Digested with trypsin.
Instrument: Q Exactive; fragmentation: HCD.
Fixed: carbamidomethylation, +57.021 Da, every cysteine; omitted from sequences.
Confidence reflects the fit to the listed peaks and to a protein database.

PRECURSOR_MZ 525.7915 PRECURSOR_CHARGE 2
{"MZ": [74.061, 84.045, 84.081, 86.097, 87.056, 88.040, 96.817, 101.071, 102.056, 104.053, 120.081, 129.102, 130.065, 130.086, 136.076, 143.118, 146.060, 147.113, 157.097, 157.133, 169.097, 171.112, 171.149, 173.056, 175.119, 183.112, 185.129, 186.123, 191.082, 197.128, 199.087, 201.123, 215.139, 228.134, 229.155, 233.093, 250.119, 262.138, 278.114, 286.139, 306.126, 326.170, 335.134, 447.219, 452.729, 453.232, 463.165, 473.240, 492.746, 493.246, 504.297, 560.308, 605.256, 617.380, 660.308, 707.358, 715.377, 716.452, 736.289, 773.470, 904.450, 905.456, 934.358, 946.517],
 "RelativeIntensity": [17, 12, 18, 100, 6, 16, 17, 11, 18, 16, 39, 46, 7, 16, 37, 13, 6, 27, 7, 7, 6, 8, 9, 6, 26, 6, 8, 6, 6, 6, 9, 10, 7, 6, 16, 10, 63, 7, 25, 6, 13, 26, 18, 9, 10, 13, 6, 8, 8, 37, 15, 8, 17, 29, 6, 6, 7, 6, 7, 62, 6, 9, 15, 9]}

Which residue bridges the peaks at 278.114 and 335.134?
The two peaks differ by 57.020; this matches glycine (G), residue mass 57.021.

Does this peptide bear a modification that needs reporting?
No, none to report.

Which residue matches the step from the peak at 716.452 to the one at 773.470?
Observed 57.018, residue mass 57.021, matched to glycine (G).

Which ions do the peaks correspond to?
y1 (175.12) | y4 (504.30) | y5 (617.38) | y6 (716.45) | y7 (773.47) | b2 (278.11) | b3 (335.13) | a1 (87.06) | a2 (250.12) | imm. L/I (86.10) | imm. M (104.05) | imm. Y (136.08)

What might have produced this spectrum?
1. NYGVLMVVR 99%

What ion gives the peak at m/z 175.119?
Assignment for m/z 175.119: y1, i.e. the last residue (R), charge 1+.

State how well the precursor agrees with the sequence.
The m/z should be 525.7919 in theory, so the error is -0.7 ppm.

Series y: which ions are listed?
y1, y4, y5, y6 and y7.

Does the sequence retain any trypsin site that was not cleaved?
Missed cleavages: none.